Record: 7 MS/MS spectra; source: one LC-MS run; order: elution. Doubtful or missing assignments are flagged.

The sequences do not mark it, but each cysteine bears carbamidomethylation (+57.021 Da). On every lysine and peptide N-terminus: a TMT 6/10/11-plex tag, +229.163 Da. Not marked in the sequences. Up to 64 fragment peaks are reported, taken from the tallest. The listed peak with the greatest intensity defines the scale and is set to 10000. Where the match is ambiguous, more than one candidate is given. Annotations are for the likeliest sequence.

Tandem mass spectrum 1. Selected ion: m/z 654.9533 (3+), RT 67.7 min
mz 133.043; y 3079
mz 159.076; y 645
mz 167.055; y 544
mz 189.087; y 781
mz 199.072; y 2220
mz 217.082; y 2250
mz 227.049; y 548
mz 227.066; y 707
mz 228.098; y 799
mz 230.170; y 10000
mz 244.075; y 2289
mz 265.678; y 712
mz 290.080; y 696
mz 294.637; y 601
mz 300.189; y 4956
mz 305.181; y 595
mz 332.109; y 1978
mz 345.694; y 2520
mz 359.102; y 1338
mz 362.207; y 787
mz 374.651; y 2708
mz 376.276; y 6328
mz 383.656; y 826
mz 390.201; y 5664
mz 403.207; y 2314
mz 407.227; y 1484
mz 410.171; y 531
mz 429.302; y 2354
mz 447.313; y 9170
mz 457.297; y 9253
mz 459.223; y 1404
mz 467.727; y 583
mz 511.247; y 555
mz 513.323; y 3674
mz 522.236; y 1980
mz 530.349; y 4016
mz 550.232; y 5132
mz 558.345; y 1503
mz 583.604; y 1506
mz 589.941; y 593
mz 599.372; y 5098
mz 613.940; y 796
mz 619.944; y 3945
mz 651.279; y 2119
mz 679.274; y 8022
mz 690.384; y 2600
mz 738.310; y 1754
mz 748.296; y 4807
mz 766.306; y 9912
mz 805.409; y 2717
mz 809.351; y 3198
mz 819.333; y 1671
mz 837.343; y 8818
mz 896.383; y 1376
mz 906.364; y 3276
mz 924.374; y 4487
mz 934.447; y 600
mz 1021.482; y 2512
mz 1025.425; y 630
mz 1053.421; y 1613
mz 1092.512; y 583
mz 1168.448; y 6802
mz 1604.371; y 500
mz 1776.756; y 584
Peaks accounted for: no ion series assigned
Candidate: unassigned

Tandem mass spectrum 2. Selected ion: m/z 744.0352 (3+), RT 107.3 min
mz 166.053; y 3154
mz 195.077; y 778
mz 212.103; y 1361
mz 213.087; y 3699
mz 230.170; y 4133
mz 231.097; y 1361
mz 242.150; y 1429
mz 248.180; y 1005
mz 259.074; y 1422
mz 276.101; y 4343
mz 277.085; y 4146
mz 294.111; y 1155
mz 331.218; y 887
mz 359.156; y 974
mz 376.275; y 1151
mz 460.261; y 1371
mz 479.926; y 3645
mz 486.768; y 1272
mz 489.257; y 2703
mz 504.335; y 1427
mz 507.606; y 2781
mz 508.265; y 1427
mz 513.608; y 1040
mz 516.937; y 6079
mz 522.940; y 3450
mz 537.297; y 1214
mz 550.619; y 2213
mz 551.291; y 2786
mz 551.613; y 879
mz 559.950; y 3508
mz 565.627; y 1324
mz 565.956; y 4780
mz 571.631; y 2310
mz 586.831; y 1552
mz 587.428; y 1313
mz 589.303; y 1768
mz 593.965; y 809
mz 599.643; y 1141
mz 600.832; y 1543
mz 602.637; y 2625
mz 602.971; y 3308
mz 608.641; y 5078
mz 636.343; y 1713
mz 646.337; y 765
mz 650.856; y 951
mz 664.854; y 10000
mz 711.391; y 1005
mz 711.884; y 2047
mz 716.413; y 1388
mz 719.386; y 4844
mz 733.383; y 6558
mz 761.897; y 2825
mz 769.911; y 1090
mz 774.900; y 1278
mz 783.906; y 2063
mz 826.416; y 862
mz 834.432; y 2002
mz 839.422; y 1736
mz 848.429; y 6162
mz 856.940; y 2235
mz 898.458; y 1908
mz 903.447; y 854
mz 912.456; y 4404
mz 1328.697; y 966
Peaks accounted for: no ion series assigned
Candidate: no confident match

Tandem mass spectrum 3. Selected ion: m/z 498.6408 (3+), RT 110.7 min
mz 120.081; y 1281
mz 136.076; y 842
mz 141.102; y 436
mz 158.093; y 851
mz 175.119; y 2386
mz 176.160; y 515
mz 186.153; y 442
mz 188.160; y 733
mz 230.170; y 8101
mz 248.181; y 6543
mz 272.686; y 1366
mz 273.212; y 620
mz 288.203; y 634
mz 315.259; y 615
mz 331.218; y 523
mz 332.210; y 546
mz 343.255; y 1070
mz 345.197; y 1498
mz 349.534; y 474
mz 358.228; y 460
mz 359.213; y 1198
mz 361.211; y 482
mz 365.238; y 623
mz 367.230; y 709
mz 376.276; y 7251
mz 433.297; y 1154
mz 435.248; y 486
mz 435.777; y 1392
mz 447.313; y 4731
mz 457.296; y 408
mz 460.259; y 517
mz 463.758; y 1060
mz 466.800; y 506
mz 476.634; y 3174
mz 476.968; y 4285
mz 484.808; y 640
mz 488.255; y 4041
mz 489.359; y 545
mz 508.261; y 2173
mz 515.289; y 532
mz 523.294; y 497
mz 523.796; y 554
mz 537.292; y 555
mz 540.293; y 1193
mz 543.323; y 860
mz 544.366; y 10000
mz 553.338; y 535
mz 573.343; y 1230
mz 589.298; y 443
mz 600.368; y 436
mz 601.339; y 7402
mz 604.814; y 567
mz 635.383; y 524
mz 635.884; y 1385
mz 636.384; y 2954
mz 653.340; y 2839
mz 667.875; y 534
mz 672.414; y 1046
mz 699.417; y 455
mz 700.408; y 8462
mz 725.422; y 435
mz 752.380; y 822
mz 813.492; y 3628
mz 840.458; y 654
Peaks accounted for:
y1+	376.276
y2+	447.313
y3+	544.366
y3++	272.686
b1+	359.213
b2+	488.255
b3+	601.339
b4+	700.408
b5+	813.492
a1+	331.218
a2+	460.259
a3+	573.343
a4+	672.414
cleaved tag	230.170
Candidate: EELVLHPAK
Estimated probability: 0.98

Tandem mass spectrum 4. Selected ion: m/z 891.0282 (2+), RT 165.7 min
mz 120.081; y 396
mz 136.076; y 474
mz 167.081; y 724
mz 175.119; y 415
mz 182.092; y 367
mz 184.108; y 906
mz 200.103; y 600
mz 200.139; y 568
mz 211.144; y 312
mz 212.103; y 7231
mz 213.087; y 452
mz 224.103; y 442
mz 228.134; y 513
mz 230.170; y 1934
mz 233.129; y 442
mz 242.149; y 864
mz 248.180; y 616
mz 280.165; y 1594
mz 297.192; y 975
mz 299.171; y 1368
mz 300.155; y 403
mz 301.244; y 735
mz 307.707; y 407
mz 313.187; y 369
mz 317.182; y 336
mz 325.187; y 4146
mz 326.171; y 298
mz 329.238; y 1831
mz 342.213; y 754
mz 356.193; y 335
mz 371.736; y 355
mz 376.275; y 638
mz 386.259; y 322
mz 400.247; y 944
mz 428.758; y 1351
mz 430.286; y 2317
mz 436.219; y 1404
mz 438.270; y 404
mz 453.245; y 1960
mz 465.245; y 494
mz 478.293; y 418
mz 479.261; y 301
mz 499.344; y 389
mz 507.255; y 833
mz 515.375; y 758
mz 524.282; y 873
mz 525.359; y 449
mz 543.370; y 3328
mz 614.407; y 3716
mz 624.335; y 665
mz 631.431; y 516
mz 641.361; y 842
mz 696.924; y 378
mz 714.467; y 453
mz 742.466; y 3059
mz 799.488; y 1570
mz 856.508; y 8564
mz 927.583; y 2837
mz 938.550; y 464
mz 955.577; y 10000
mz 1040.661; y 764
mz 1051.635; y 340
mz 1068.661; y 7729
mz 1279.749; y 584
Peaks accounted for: no ion series assigned
Candidate: not identified

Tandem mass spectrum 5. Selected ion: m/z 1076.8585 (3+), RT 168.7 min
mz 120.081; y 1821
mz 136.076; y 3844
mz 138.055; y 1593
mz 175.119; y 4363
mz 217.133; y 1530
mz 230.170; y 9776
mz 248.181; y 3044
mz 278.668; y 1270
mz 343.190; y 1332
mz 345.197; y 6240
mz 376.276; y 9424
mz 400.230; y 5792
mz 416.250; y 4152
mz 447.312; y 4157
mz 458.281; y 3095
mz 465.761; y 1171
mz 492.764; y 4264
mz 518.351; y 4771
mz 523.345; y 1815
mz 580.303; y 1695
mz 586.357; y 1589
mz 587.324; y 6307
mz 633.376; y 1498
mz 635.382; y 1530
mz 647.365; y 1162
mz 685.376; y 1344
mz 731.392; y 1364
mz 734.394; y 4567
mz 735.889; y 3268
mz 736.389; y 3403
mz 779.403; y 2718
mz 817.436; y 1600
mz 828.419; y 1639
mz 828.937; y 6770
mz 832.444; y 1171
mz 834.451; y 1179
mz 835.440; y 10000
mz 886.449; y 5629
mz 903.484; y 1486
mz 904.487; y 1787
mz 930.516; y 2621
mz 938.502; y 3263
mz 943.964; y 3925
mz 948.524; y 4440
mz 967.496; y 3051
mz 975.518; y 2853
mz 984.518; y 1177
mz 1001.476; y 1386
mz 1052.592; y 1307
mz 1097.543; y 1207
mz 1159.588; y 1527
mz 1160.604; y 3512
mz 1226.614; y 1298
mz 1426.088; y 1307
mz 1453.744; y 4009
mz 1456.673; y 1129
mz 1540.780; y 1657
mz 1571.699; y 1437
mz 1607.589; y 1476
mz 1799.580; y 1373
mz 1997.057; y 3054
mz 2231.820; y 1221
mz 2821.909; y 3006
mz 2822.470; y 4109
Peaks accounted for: no ion series assigned
Candidate: unknown

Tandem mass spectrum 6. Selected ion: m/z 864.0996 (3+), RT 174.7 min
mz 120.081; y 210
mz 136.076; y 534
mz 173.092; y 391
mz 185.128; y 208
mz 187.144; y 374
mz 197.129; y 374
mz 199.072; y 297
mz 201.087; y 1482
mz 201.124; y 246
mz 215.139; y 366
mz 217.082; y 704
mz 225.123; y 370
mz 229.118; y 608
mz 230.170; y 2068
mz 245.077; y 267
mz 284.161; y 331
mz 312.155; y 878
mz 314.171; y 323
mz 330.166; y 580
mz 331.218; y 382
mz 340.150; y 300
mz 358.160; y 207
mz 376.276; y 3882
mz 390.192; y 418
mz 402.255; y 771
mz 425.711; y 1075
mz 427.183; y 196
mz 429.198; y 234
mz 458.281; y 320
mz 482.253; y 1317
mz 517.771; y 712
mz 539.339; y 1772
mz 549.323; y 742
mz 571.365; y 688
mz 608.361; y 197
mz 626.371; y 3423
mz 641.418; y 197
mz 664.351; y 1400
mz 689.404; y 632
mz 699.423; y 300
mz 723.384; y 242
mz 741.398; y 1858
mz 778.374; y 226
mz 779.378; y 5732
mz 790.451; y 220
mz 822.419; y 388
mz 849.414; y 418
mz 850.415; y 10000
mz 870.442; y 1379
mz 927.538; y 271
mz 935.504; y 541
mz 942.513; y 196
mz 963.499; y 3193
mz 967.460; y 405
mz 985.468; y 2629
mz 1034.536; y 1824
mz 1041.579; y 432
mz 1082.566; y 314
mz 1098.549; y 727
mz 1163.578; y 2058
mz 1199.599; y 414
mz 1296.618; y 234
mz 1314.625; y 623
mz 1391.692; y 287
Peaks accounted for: no ion series assigned
Candidate: no reliable match

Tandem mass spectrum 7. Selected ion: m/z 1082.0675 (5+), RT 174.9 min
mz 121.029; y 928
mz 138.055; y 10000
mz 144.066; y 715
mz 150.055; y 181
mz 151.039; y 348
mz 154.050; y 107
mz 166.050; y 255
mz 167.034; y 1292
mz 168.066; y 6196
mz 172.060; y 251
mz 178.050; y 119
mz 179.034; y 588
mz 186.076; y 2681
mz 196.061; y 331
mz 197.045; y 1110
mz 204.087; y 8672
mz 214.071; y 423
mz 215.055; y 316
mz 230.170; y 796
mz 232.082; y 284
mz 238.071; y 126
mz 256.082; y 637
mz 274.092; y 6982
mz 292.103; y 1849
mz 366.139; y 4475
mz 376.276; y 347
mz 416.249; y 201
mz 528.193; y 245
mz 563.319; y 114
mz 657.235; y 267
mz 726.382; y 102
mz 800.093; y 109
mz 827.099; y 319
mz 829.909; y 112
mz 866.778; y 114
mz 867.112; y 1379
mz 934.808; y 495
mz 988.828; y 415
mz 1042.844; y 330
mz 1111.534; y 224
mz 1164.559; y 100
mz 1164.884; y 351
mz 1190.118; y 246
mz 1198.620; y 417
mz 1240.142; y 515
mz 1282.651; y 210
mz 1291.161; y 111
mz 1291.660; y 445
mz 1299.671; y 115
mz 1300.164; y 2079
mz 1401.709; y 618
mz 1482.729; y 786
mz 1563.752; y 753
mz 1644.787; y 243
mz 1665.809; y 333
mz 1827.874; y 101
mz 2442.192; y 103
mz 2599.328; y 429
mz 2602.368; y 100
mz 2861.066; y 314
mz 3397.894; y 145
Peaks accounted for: no ion series assigned
Candidate: unidentified

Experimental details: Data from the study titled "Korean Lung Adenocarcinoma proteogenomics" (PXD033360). The biological material was derived from Homo sapiens. Digestion protease: trypsin. Instrument and fragmentation method: Q Exactive, HCD.